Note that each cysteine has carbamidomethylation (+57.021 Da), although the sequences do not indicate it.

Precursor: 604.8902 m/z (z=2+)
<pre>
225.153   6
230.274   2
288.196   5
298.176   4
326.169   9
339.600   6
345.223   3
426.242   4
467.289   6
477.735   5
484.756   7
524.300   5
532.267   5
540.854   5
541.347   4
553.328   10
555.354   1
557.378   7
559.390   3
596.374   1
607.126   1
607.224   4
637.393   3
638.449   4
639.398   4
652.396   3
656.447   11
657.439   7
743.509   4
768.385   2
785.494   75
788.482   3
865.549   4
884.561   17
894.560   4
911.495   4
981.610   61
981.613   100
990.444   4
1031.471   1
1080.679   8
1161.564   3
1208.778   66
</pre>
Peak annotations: y3 +GLR 345.223, y5 +VI 557.378, y6 +V 656.447, y7 +E 785.494, y8 +V 884.561, y9 +P 981.610, y10 +V 1080.679, b5 553.328, b6 +V 652.396, precursor-NH3 2+ 596.374, precursor 1208.778, int. PVE 326.169, int. PVEVVI 637.393
Candidate peptides: {"KVPVEVVIGLR": "99%"}
Elemental formula: C56H101N15O14; Theoretical neutral mass: 1207.7652 Da; Error: +0.5 ppm; Share of listed intensity explained: 56%; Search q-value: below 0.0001

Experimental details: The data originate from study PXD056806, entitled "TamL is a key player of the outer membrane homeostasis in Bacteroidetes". Origin (species): Flavobacterium johnsoniae. Conditions of this sample: medium: CYE medium. Proteins were subjected to digestion with trypsin. Analysis was carried out on timsTOF Pro.